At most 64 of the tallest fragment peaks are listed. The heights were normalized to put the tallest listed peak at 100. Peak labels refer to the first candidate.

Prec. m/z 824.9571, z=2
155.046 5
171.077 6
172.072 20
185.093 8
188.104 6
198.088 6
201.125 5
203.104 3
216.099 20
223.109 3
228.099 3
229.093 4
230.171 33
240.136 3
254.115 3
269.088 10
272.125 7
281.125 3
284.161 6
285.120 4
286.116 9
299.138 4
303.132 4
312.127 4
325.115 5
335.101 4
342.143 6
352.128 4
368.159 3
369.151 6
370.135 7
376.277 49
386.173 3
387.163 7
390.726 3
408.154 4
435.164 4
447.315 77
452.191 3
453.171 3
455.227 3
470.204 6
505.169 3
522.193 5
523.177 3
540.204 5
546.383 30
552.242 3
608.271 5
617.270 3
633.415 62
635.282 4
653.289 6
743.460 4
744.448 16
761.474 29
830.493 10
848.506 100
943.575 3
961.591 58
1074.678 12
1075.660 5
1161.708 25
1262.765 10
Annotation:
  376.28 y(1) +K(+229.16)
  447.32 y(2) +A
  546.38 y(3) +V
  633.42 y(4) +S
  761.47 y(5) +Q
  848.51 y(6) +S
  961.59 y(7) +L
  1074.68 y(8) +L
  1161.71 y(9) +S
  1262.77 y(10) +T
  172.07 b(2) +GN
  286.12 b(3) +N
  387.16 b(4) +T
  743.46 y(5)-H2O
  744.45 y(5)-NH3
  830.49 y(6)-H2O
  943.58 y(7)-H2O
  155.05 b(2)-NH3
  269.09 b(3)-NH3
  369.15 b(4)-H2O
  370.14 b(4)-NH3
  470.20 b(5)-H2O
  185.09 int(TT-H2O)
  188.10 int(NT-CO)
  198.09 int(NT-H2O)
  201.13 int(SL)
  203.10 int(TT)
  216.10 int(NT)
  229.09 int(NN)
  285.12 int(SQS-H2O)
  303.13 int(SQS)
  230.17 tag ion
Best match: GNNTTSLLSQSVAK(+229.16)
P(correct): 0.99
Theoretical neutral mass: 1647.8995 Da
Precursor error: +0.1 ppm
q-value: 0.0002
Species: Mus musculus
Precursor neutral mass: 1647.900 Da
Residues whose order the peaks leave open: G1-N2

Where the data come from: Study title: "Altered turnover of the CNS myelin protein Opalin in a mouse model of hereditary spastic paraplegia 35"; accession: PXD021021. The sample is from Mus musculus. Sample details: material: brain myelin; mixed conditions: wild type and FA2H knockout at 6, 13 and 17 months. The proteins were cleaved with trypsin. Mass spectrometer: LTQ Orbitrap Velos. Where isotope peaks gave a fragment's charge, it was converted to its singly charged m/z.